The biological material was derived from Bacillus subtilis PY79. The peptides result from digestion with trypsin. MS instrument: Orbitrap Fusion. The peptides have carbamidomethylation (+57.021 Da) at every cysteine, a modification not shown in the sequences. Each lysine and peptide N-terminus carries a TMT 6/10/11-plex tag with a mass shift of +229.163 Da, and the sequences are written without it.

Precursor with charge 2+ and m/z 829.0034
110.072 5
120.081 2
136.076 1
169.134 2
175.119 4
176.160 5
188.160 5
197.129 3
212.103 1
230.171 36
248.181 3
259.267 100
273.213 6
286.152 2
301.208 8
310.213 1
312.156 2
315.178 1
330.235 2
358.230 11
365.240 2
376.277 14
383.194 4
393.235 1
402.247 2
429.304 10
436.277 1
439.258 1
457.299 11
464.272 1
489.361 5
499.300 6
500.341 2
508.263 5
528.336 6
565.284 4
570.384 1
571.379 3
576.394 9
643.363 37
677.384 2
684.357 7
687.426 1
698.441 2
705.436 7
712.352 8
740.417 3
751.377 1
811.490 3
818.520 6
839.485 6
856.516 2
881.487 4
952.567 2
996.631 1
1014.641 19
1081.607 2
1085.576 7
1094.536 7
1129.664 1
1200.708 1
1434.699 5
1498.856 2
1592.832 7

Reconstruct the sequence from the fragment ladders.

Precursor (2+) at m/z 829.0034: neutral mass 1655.992 Da.

Start at 19.018 (water plus a proton) and follow the y series from the C-terminus:
y1 376.277: +357.259 = K(+229.16)
y2 489.361: +113.084 = L/I
y3 576.394: +87.033 = S
y4 705.436: +129.042 = E
y5 818.520: +113.084 = L/I
y7 1014.641: +196.121 = a gap that may be P + V (this step gives no order)
y8 1129.664: +115.023 = D
y9 1200.708: +71.044 = A
Subtracting the last y ion from MH+: 456.29 = a gap that may be A + R, or L/I + N, or Q + V, after taking off the terminal +229.16 (this step gives no order)

b ladder, read from the N-terminal end, beginning with a proton (1.007):
b1 301.208: +300.201 = A with the terminal +229.16
b2 358.230: +57.022 = G
b3 457.299: +99.069 = V
b4 528.336: +71.037 = A
b5 643.363: +115.027 = D
b6 740.417: +97.054 = P
b7 839.485: +99.068 = V
b8 952.567: +113.082 = L/I
b9 1081.607: +129.040 = E
Between the last b ion and the whole peptide (MH+ - H2O): 557.38 = a gap (residues unknown)

The sequence assigned to this spectrum is AGVADPVIESLK, and its computed mass is 1655.986 Da. These steps cannot tell L from I.

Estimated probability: 0.99
Fragment ions: 169.134 -> internal-PV-CO, 197.129 -> internal-PV, 230.171 -> cleaved tag, 273.213 -> a1, 301.208 -> b1, 310.213 -> internal-PVI, 312.156 -> internal-DPV, 330.235 -> a2, 358.230 -> b2, 376.277 -> y1, 383.194 -> internal-VADP, 429.304 -> a3, 439.258 -> internal-PVIE, 457.299 -> b3, 489.361 -> y2, 500.341 -> a4, 528.336 -> b4, 576.394 -> y3, 643.363 -> b5, 687.426 -> y4-H2O, 705.436 -> y4, 740.417 -> b6, 811.490 -> a7, 818.520 -> y5, 839.485 -> b7, 952.567 -> b8, 996.631 -> y7-H2O, 1014.641 -> y7, 1081.607 -> b9, 1129.664 -> y8, 1200.708 -> y9